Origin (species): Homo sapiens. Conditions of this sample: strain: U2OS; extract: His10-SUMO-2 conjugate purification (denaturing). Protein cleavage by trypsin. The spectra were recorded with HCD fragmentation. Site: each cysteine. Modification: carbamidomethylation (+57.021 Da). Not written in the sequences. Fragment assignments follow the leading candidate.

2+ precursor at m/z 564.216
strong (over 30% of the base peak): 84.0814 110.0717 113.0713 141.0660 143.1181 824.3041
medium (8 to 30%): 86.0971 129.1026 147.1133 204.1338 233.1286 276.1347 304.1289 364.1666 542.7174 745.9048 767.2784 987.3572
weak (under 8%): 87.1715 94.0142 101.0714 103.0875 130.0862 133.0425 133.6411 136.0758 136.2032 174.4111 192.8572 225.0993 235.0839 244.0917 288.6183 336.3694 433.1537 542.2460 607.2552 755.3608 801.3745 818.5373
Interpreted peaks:
- y1 +K, 147.1133
- y2 +G, 204.1338
- y3 +C, 364.1666
- y5 +NE, 607.2552
- y6 +C, 767.2784
- y7 +G, 824.3041
- y8 +Y, 987.3572
- b1 +[+43.0058]-P, 141.0660
- b2 +Y, 304.1289
- y1-H2O, 129.1026
- y1-NH3, 130.0862
- a1, 113.0713
- a2, 276.1347
- internal NE, 244.0917
- K-NH3 immonium, 84.0814
- C(cam) immonium, 133.0425
- Y immonium, 136.0758
Candidates, best first:
#1 [+43.0058]-PYGCNECGK (0.99)
Modified residues: carbamylation on the N-terminus; Formula: C44H66N14O17S2; Monoisotopic mass: 1126.4172 Da; Order not fixed by the main ion series: N5-E6